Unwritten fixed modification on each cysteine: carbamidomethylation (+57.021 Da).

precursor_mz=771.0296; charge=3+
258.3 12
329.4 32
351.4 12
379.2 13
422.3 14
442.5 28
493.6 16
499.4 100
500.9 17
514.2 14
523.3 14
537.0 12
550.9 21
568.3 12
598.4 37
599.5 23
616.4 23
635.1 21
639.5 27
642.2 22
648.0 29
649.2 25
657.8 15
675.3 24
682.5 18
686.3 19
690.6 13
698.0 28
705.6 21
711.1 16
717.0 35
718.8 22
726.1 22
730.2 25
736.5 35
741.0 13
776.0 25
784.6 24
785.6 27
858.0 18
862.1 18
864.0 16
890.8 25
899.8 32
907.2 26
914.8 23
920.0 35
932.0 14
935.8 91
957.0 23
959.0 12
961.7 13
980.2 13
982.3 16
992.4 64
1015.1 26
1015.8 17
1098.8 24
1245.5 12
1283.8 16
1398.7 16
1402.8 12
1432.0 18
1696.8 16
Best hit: GLIGEQGEQGEQGDEGEVGIPGR, strong, 90%
Mods: none; Chemical formula: C94H151N29O39; Monoisotopic mass: 2310.0724 Da; Mass error: -2.3 ppm; Bonds covered: 6 of 22; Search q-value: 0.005; Protein match: Viking, isoform A (vkg, Q9VMV5); Species: Drosophila melanogaster; Precursor neutral mass: 2310.067 Da
Peak assignments: 329.4: y3 | 442.5: y4 | 499.4: y5 | 1098.8: b11 | 1283.8: b13 | 1398.7: b14 | 907.2: b18^2 | 935.8: b19^2 | 992.4: b20^2 | 598.4: y6 or b6 | 784.6: y8 or b8

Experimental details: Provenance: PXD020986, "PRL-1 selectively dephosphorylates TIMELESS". The sample originates from Drosophila melanogaster. Sample conditions: strain: S2; material: cells, immunoprecipitated gel band. Proteolytic enzyme: trypsin. Data were collected with CID fragmentation on LTQ Orbitrap Elite. Expect fragment mass errors of up to 0.5 m/z.